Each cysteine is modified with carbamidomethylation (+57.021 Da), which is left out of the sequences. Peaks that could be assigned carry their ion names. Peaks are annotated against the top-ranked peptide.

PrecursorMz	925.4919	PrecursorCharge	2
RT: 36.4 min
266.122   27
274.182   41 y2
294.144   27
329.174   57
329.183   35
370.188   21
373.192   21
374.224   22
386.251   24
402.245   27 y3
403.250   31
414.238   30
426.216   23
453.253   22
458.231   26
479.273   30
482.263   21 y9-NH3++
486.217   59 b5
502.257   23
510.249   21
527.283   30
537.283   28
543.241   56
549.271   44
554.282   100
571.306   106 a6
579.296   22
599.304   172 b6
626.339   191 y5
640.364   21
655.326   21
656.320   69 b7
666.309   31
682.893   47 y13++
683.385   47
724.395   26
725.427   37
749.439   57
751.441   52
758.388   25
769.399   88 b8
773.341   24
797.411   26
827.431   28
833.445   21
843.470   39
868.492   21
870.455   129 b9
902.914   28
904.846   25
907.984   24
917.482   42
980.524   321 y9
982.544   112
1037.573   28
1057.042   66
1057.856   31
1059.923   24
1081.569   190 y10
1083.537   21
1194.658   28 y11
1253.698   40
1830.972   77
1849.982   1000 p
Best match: DAGLELGLTPSAVSHQVR
Confidence: highly likely
Competing matches: -
Modifications: none; Calculated mass: 1848.9694 Da; Bond coverage: 8 of 17; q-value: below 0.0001; Order not fixed by the main ion series: D1-E5, P10-V13, S14-H15, V17-R18

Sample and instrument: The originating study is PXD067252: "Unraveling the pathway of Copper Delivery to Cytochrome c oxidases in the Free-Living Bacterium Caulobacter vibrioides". The sample was obtained from Caulobacter vibrioides NA1000. Protease: trypsin. The instrument was timsTOF Pro.